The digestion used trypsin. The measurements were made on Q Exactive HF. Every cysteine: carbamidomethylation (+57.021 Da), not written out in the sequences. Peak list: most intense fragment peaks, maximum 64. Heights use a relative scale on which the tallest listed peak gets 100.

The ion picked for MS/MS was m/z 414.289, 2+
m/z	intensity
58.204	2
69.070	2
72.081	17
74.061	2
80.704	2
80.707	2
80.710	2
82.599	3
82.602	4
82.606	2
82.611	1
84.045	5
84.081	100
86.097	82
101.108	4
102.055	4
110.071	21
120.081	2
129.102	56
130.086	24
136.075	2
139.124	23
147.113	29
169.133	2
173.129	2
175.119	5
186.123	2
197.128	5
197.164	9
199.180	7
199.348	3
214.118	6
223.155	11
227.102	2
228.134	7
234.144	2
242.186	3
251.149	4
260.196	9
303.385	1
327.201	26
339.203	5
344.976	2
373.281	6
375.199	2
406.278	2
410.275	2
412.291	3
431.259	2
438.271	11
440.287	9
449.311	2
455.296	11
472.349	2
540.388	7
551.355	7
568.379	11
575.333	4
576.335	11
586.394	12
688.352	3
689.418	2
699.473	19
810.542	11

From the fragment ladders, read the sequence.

With m/z 414.289 and charge 2+, the precursor has a neutral mass of 826.563 Da.

From a start of water plus a proton (19.018), the y ions read from the C-terminal end:
y1 147.113: +128.095 = K
y2 260.196: +113.083 = L/I
y3 373.281: +113.085 = L/I
y4 472.349: +99.068 = V
y5 586.394: +114.045 = N
y6 699.473: +113.079 = L/I
From the final y ion to the full peptide (MH+): 128.10 = K

Here is the b series, read from the N-terminus and starting from a proton (1.007):
b2 242.186: +241.179 = perhaps K + L/I (order unknown)
b4 455.296: +213.110 = perhaps G + R, or N + V (order unknown)
b5 568.379: +113.083 = L/I
How far from the last b ion to MH+ minus water? 241.18 = perhaps K + L/I (order unknown)

Assigned peptide KLNVLIK, theoretical mass 826.564 Da. The masses do not tell L from I, so that choice is not read from the ladders.

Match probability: 99%
Peak identities:
72.08: imm. V
84.08: imm. K-17
86.10: imm. L/I
101.11: a1
129.10: y1-18
130.09: y1-17
147.11: y1
242.19: b2
260.20: y2
327.20: int LNV
339.20: b3-17
373.28: y3
438.27: b4-17
440.29: int LNVL
455.30: b4
472.35: y4
540.39: a5
551.36: b5-17
568.38: b5
586.39: y5
699.47: y6